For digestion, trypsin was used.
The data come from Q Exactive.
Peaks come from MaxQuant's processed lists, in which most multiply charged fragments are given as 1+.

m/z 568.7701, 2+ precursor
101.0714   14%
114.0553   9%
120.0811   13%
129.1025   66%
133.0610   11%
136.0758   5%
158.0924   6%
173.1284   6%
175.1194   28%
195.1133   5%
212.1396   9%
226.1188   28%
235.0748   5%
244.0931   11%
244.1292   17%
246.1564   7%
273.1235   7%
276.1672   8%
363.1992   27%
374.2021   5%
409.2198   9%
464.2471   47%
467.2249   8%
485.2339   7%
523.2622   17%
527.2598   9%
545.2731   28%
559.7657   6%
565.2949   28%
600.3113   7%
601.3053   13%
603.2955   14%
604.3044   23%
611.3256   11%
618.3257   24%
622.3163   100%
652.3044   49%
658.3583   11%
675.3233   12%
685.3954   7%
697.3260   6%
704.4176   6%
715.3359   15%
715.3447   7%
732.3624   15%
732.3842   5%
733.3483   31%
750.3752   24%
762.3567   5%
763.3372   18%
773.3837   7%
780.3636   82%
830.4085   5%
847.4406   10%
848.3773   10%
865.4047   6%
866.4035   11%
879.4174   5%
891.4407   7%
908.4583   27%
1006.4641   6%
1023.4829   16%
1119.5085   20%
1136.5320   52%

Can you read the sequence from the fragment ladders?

From precursor m/z 568.7701 and charge 2+, the neutral mass comes to 1135.526 Da.

y series read C-terminus first; origin at water plus a proton (19.018):
y1 175.1194: +156.1016 = R
y2 246.1564: +71.0370 = A
y3 409.2198: +163.0634 = Y
y4 523.2622: +114.0424 = N
y5 652.3044: +129.0422 = E
y6 780.3636: +128.0592 = Q
y7 908.4583: +128.0947 = K
y8 1023.4829: +115.0246 = D
MH+ - last y ion: 113.05 = A with the terminal +42.01

b ladder from the N-terminus, baseline proton = 1.007:
b1 114.0553: +113.0480 = A with the terminal +42.01
b ion 485.2339: +371.1786 = a gap of unknown composition

Match = (+42.01)-ADKQENYAR, mass (calc.) = 1135.526 Da.

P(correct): 0.99
Assignments: y1 175.1194, y2 246.1564, y3 409.2198, y4 523.2622, y5 652.3044, y6 780.3636, y7 908.4583, y8 1023.4829, b1 114.0553, b4 485.2339, y1-NH3 158.0924, y6-H2O 762.3567, y6-NH3 763.3372, y8-NH3 1006.4641, b4-H2O 467.2249, prec-H2O(2+) 559.7657, prec 1136.5320, immonium Q 101.0714, immonium Y 136.0758